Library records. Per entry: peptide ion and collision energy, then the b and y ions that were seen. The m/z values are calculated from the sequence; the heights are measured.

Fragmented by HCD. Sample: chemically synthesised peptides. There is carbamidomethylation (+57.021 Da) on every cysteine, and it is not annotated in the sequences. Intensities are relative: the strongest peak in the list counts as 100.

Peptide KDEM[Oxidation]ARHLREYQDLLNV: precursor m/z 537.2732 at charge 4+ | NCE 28
118.086 | 17.21 y1
232.129 | 14.29 y2
525.256 | 2.91 b12+++
563.599 | 100.00 b13+++
591.974 | 10.36 y14+++
601.293 | 92.72 b14+++
638.988 | 21.42 b15+++
677.002 | 32.98 b16+++
844.894 | 21.50 b13++
887.457 | 1.57 y14++
901.436 | 32.50 b14++
957.978 | 9.56 b15++

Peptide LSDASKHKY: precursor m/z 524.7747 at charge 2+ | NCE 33
182.081 | 52.20 y1
201.123 | 26.37 b2
310.176 | 24.87 y2
424.717 | 52.15 y7++
434.238 | 27.88 b8++
447.235 | 55.52 y3
468.233 | 100.00 y8++
662.362 | 28.76 y5
733.399 | 34.06 y6
848.426 | 45.34 y7
935.458 | 82.76 y8

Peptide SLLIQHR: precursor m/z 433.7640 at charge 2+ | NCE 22
175.119 | 8.00 y1
201.123 | 56.10 b2
277.164 | 5.71 y4++
312.178 | 13.22 y2
314.207 | 36.06 b3
333.706 | 90.33 y5++
390.248 | 15.44 y6++
427.292 | 7.03 b4
440.236 | 46.85 y3
553.320 | 73.29 y4
555.350 | 1.16 b5
666.405 | 100.00 y5
692.409 | 2.40 b6